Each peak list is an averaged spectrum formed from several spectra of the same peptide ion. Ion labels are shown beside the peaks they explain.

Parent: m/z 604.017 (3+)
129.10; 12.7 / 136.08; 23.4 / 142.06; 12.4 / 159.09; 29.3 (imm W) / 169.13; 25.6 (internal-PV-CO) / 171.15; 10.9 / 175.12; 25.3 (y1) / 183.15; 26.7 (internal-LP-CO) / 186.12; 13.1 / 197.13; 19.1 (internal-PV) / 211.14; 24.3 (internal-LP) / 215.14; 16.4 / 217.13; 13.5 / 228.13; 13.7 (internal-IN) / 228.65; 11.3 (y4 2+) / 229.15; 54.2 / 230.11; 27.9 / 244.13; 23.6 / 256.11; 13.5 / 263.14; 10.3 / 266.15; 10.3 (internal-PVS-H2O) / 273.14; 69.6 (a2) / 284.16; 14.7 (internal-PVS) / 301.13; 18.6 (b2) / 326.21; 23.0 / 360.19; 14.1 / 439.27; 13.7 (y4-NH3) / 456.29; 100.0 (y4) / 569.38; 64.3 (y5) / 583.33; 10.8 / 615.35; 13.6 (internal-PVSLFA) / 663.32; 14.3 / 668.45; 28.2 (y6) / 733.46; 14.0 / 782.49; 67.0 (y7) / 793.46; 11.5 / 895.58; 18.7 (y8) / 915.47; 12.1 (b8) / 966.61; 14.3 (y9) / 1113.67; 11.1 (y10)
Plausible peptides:
1) NWPVSLFAINVLPAIR | 99%
PTMs: none
Calculated mass: 1809.0301 Da
Share of listed intensity explained: 66%
Bonds covered: 9 of 15

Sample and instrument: Organism: Escherichia coli. Fragmentation was done with HCD.